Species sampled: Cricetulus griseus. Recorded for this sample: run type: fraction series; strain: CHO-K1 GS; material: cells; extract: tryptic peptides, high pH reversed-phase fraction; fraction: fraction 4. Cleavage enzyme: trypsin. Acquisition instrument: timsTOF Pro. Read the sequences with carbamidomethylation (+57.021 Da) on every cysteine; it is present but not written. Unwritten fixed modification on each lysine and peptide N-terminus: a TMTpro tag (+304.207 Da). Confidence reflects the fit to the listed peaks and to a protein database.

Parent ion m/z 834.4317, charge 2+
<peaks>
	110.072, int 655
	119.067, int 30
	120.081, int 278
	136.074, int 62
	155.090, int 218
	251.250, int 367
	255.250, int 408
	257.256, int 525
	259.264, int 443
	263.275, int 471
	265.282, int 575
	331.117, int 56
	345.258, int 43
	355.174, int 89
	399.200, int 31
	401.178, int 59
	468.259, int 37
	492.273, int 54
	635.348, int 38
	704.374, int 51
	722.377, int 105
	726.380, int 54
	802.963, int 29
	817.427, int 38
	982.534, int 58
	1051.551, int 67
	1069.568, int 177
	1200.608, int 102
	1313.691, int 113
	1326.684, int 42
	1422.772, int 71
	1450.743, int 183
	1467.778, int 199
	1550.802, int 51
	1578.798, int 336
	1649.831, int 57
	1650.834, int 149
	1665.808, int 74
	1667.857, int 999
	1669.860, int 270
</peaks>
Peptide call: CLGSLFSMLHQA - firm, 99%
Calculated monoisotopic mass: 1666.8496 Da; Error: -0.4 ppm; Bond coverage: 8 of 11; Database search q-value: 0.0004; Observed mass: 1666.849 Da; Termini: one end was not made by the enzyme; Order not fixed by the main ion series: C1-G3, L5-F6
Interpreted peaks:
<peaks>
	110.072, int 655 "immonium H"
	119.067, int 30 "unknown"
	120.081, int 278 "immonium F"
	136.074, int 62 "unknown"
	155.090, int 218 "unknown"
	251.250, int 367 "unknown"
	255.250, int 408 "unknown"
	257.256, int 525 "unknown"
	259.264, int 443 "unknown"
	263.275, int 471 "unknown"
	265.282, int 575 "unknown"
	331.117, int 56 "unknown"
	345.258, int 43 "unknown"
	355.174, int 89 "y3"
	399.200, int 31 "unknown"
	401.178, int 59 "unknown"
	468.259, int 37 "y4"
	492.273, int 54 "unknown"
	635.348, int 38 "b3"
	704.374, int 51 "b4-H2O"
	722.377, int 105 "b4"
	726.380, int 54 "unknown"
	802.963, int 29 "unknown"
	817.427, int 38 "unknown"
	982.534, int 58 "b6"
	1051.551, int 67 "b7-H2O"
	1069.568, int 177 "b7"
	1200.608, int 102 "b8"
	1313.691, int 113 "b9"
	1326.684, int 42 "unknown"
	1422.772, int 71 "unknown"
	1450.743, int 183 "b10"
	1467.778, int 199 "unknown"
	1550.802, int 51 "unknown"
	1578.798, int 336 "b11"
	1649.831, int 57 "unknown"
	1650.834, int 149 "unknown"
	1665.808, int 74 "unknown"
	1667.857, int 999 "p"
	1669.860, int 270 "unknown"
</peaks>